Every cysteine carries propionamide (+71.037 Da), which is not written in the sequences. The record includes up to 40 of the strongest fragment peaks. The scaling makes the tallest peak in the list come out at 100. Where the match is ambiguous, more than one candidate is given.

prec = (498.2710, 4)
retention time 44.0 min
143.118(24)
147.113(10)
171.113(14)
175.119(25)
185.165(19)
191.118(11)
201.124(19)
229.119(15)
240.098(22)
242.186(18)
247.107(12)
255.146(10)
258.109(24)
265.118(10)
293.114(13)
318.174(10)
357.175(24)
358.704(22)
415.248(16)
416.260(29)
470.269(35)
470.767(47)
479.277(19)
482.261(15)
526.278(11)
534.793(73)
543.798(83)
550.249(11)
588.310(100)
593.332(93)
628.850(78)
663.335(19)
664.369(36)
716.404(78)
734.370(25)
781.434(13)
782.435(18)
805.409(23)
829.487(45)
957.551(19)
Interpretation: LKEYEAAVEQLKGDQIR
Assignment confidence: high, 99%
Lower-ranked matches: -
Modifications: none
Molecular formula: C87H144N24O29
Matched intensity: 89%
Bonds covered: 11 of 16
Measured neutral mass: 1989.055 Da
Fragment matches: 588.310: y5, 593.332: y10^2, 543.798: y9^2, 628.850: y11^2, 716.404: y6, 534.793: y9-18^2, 470.767: y8-17^2, 829.487: y7, 664.369: y12^2, 470.269: y8-18^2, 416.260: y3, 175.119: y1, 734.370: b6, 143.118: internal-AV-28, 258.109: internal-EQ, 357.175: internal-VEQ, 805.409: b7, 240.098: internal-EQ-18, 358.704: y6^2, 957.551: y8, 663.335: b5, 201.124: internal-VE-28, 479.277: y8^2, 242.186: b2, 415.248: y7^2, 229.119: internal-VE, 171.113: internal-AV, 293.114: internal-EY, 550.249: internal-KEYE, 265.118: internal-EY-28

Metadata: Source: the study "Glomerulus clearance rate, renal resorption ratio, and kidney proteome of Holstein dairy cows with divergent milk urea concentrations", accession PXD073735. The sample comes from Bos taurus. The sample: strain: German Holstein; material: kidney cortex and medulla; medium: total mixed ration, 15% crude protein. The digestion used trypsin. The experiment used Q Exactive HF as its mass spectrometer.